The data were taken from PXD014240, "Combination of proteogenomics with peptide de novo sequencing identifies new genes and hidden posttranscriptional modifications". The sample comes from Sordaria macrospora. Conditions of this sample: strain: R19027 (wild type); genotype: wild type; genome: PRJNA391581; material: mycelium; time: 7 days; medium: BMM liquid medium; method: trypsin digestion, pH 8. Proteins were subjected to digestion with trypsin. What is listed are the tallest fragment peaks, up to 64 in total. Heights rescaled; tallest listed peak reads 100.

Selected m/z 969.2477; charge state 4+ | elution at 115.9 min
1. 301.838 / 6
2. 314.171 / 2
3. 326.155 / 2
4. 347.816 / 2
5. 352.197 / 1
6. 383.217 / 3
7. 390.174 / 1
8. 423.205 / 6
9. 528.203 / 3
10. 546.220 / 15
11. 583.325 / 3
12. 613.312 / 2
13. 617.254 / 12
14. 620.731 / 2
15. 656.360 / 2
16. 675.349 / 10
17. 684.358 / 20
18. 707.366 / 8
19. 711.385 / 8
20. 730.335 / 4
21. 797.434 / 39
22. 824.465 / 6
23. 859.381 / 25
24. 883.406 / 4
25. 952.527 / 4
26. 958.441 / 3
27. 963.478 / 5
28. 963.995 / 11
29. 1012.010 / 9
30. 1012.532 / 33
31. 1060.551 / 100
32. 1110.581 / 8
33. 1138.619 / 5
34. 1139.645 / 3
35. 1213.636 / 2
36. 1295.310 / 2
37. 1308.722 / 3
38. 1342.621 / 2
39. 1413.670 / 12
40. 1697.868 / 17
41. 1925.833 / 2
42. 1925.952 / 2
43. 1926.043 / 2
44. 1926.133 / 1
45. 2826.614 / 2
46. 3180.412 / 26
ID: LLEAGEALPDGFEALEVPPPMPYEAVVSQIQSIAHR
P(correct): 90%
Alternatives: none found
Mods: none | Backbone bonds with an ion: 16 of 35 | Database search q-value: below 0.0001 | Protein: Non-repetitive nucleoporin (SMACR_01145, A0A8S8ZP08) | Taxon: Sordaria macrospora | Neutral mass: 3872.962 Da
Peaks accounted for:
mz,ion
383.217,y3
423.205,internal PPPM
583.325,y5
613.312,b6
617.254,internal PDGFEA
684.358,b7
707.366,y19(3+)
711.385,y6
797.434,b8
824.465,y7
952.527,y8
963.478,y17(2+)
1012.010,y18(2+)
1060.551,y19(2+)
1138.619,y10
1308.722,y12
1342.621,b13
1413.670,b14
1697.868,y15
1925.952,y17